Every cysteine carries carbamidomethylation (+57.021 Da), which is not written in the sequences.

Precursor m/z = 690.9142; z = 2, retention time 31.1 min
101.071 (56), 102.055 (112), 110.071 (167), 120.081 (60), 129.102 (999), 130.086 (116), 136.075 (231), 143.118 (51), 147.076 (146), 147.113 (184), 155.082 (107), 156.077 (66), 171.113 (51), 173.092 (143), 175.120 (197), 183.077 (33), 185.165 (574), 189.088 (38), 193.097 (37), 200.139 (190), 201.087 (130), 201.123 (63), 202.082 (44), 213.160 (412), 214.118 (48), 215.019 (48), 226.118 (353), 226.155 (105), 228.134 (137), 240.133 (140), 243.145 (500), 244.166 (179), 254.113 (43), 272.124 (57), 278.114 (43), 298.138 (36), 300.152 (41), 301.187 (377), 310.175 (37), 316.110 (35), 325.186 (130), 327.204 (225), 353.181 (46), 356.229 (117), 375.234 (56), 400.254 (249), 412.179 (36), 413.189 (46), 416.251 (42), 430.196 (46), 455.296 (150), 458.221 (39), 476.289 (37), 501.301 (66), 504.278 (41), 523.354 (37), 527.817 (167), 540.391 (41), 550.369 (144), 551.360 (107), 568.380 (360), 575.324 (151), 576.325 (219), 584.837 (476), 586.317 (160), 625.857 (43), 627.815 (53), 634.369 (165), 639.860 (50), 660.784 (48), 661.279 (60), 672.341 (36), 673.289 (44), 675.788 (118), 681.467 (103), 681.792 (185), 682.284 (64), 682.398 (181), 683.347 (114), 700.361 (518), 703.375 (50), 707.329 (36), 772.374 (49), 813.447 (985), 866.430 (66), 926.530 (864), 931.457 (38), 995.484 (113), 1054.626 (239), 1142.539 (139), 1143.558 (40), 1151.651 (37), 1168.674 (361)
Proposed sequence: LVNKLLNGEVGPK, probability 50%; or IVNKLLNGEVGPK, probability 50%
Neutral mass: 1379.814 Da
Peak assignments under the best match:
129.102: y1-18
813.447: y8
926.530: y9
185.165: a2
700.361: y7
243.145: internal NK
584.837: y11^2
213.160: b2
301.187: y3
1168.674: y11
568.380: b5
400.254: y4
1054.626: y10
327.204: b3
576.325: y11-17^2
200.139: internal LN-28
147.113: y1
682.398: p-17^2
244.166: y2
527.817: y10^2
634.369: y12^2
586.317: y6
455.296: b4
550.369: b5-18
228.134: internal LN
356.229: internal NKL
130.086: y1-17
102.055: Imm-E
551.360: b5-17
155.082: internal GP
226.155: y2-18
681.467: b6
214.118: internal VN
625.857: y12-17^2
540.391: a5
1151.651: y11-17
310.175: b3-17

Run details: Digest: trypsin. MS instrument: Q Exactive HF.